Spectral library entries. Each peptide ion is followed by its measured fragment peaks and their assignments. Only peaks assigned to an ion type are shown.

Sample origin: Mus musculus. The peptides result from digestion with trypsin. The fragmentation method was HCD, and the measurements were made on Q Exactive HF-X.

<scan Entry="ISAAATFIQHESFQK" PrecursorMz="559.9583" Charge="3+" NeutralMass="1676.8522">
<masses>120.081 129.102 147.113 173.129 183.113 201.123 230.114 244.165 254.150 301.151 509.270 632.820 638.313 668.338 703.855 775.372 782.889 783.391 885.419 886.407 903.430 1016.514 1163.583 1264.631</masses>
<heights>0.58 0.77 0.56 1.00 0.34 0.72 0.40 0.92 0.22 0.11 0.22 0.17 0.17 0.22 0.16 0.35 0.16 0.18 0.09 0.19 0.23 0.29 0.22 0.14</heights>
<ann>"imm(F)" "y1-H2O" "y1" "a2" "b2-H2O" "b2" "internal SAA" "a3" "b3-H2O" "internal SAAA" "y4" "y10^2" "y5" "y11^2" "y12^2" "y6" "y14^2" "y14^2 M+1" "y7-H2O" "y7-NH3" "y7" "y8" "y9" "y10"</ann>
</scan>
Reliability: 99%

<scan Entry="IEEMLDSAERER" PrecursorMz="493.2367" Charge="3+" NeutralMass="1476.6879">
<masses>175.119 215.139 243.133 259.092 374.191 488.246 553.766 609.280 618.288 682.808 730.346 747.374 845.370 958.457</masses>
<heights>0.70 0.61 0.33 0.13 0.72 0.20 0.37 0.22 1.00 0.87 0.07 0.06 0.13 0.07</heights>
<ann>"y1" "a2" "b2" "internal EE" "y6^2" "y8^2" "y9^2" "y10-H2O^2" "y10^2" "y11^2" "y6-NH3" "y6" "y7-NH3" "y8-NH3"</ann>
</scan>
Reliability: 99%

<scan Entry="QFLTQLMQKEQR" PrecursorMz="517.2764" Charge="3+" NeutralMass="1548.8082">
<masses>120.081 175.119 303.178 343.198 432.217 511.272 560.313 581.307 600.314 637.852 688.372 819.413 932.496</masses>
<heights>1.00 0.12 0.11 0.05 0.07 0.09 0.10 0.15 0.07 0.06 0.14 0.14 0.08</heights>
<ann>"imm(F)" "y1" "y2" "internal LTQ" "y3" "parent-H2O^3" "y4" "y9^2" "b5-H2O" "y10^2" "y5" "y6" "y7"</ann>
</scan>
Reliability: 99%

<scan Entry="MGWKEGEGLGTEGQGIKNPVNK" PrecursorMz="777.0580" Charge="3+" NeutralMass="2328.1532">
<masses>189.069 244.131 261.156 311.171 315.182 375.149 457.277 527.804 571.321 632.283 671.362 699.417 818.354 849.444 869.523 913.965 936.945 978.015 1035.008 1054.603</masses>
<heights>0.13 0.21 1.00 0.15 0.15 0.28 0.60 0.25 0.34 0.29 0.24 0.34 0.19 0.45 0.44 0.50 0.45 0.36 0.20 0.34</heights>
<ann>"b2" "y2-NH3" "y2" "internal NPV" "internal WK" "b3" "y4" "y10^2" "y5" "b5" "y13^2" "y6" "b7" "y17^2" "y8" "y18^2" "b18^2" "y19^2" "b20^2" "y10"</ann>
</scan>
Reliability: 99%